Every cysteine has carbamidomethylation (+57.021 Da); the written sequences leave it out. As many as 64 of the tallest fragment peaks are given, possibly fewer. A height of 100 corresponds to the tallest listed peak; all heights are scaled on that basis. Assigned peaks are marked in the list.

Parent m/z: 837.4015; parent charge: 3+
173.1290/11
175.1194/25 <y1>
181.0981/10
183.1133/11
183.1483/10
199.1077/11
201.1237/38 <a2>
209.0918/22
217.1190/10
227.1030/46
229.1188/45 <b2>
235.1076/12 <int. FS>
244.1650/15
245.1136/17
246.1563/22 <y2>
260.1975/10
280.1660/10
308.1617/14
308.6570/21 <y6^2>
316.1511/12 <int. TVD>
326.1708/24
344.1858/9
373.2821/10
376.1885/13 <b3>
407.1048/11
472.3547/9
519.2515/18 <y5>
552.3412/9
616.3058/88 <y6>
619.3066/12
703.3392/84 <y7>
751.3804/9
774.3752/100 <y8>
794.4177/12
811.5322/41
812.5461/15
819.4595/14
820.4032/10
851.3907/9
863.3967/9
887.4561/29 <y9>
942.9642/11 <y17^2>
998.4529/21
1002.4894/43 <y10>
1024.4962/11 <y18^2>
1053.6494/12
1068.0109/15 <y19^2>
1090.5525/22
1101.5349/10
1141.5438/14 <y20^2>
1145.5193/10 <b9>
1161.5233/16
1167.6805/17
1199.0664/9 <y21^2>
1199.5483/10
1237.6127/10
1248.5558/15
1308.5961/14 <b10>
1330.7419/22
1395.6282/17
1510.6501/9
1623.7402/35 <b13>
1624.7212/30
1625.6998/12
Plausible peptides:
1) IDFSYFDRTYTVDIASPSGEAR	99%
PTMs: none | Intensity explained: 52% | Bond coverage: 15 of 21 | Residues the ladder does not order: F6-T9, T11-V12, S18-E20

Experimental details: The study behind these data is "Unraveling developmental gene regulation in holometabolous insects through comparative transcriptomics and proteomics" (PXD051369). The sample was obtained from Bombyx mori. Conditions of this sample: material: whole animal; time: egg, freshly laid (white); stage: egg. Proteolysis was carried out with trypsin. The spectra come from Orbitrap Exploris 480, and fragmentation was by HCD.